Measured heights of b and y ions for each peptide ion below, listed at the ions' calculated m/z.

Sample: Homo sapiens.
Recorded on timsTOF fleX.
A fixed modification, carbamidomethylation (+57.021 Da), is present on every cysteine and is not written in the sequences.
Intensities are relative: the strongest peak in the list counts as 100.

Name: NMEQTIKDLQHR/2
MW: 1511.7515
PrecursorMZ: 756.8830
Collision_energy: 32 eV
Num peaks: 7
440.236 49 y3
503.192 39 b4
668.347 70 y5
717.324 63 b6
1010.574 100 y8
1138.633 35 y9
1267.675 75 y10

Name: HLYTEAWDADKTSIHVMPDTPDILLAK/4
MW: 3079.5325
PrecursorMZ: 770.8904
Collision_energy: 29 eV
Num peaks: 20
251.150 85 b2
414.214 60 b3
515.261 75 b4
541.808 52 y10++
557.402 58 y5
607.328 79 y11++
644.304 62 b5
672.429 78 y6
715.341 61 b6
716.331 48 b12++
769.482 46 y7
816.389 100 b14++
870.529 51 y8
875.974 46 y16++
884.918 95 b15++
901.420 86 b7
999.973 78 b17++
1016.447 59 b8
1082.609 9 y10
1213.650 40 y11

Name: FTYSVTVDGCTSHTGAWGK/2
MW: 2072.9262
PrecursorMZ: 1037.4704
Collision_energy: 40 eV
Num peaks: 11
412.187 100 b3
499.219 90 b4
598.287 15 b5
699.335 26 b6
913.430 14 b8
944.458 69 y9
1104.489 15 y10
1161.511 100 y11
1276.537 27 y12
1375.606 84 y13
1476.654 70 y14

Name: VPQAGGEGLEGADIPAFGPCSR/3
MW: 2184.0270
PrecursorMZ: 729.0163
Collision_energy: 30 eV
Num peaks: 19
396.224 13 b4
446.211 82 y8++
502.753 27 y9++
519.234 28 y4
576.256 46 y5
639.310 26 b7
696.331 17 b8
723.324 45 y6
794.361 32 y7
809.415 50 b9
891.414 100 y8
938.458 22 b10
995.479 9 b11
1004.498 11 y9
1066.516 6 b12
1119.525 31 y10
1181.543 36 b13
1190.562 3 y11
1294.627 10 b14

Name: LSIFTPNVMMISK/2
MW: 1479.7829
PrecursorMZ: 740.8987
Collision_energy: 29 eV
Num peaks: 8
314.207 72 b3
461.276 50 b4
478.269 52 y4
562.324 100 b5
609.310 71 y5
919.474 88 y8
1020.522 20 y9
1167.590 54 y10

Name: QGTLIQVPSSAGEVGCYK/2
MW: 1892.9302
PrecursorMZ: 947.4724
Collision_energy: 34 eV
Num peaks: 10
310.176 34 y2
513.303 25 b5
527.228 7 y4
641.362 33 b6
740.430 100 b7
837.483 72 b8
883.398 29 y8
1011.547 28 b10
1154.515 24 y11
1253.583 22 y12

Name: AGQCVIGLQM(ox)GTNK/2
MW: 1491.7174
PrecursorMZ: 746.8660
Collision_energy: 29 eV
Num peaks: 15
261.156 20 y2
516.224 28 b5
566.260 18 y5
629.308 100 b6
686.329 52 b7
694.319 38 y6
799.413 30 b8
807.403 32 y7
864.424 79 y8
927.472 31 b9
977.508 32 y9
1074.507 39 b10
1076.577 5 y10
1131.529 23 b11
1232.576 37 b12

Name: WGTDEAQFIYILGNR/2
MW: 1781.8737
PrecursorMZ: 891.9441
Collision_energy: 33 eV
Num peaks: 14
346.183 100 y3
459.267 58 y4
460.183 69 b4
572.352 82 y5
660.262 85 b6
735.415 86 y6
788.321 26 b7
935.389 68 b8
995.567 53 y8
1048.473 29 b9
1123.626 59 y9
1194.663 44 y10
1437.705 11 b12
1539.780 33 y13

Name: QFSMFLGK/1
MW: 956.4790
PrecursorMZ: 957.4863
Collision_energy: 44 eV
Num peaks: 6
464.287 11 y4
595.327 100 y5
641.275 81 b5
682.359 49 y6
754.359 49 b6
811.381 23 b7

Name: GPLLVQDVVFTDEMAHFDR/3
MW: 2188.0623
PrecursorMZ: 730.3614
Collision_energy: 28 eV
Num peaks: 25
268.166 40 b3
381.250 41 b4
437.214 44 y3
480.318 49 b5
574.273 44 y4
608.377 44 b6
645.310 46 y5
684.306 69 y11++
723.404 14 b7
733.840 50 y12++
776.351 26 y6
791.354 52 y13++
822.472 50 b8
855.383 48 y14++
904.917 100 y15++
905.393 22 y7
921.540 66 b9
961.459 42 y16++
1018.001 46 y17++
1020.420 25 y8
1068.609 37 b10
1121.468 35 y9
1268.536 14 y10
1284.683 26 b12
1367.605 28 y11

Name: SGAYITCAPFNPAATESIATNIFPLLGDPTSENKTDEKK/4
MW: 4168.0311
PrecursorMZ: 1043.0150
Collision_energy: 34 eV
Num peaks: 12
275.208 45 y2
379.161 100 b4
492.245 46 b5
593.293 51 b6
638.823 47 y11++
824.361 35 b8
837.931 7 y15++
1073.555 66 y19++
1124.079 32 y20++
1182.525 33 b11
1350.615 21 b13
1410.219 32 y26++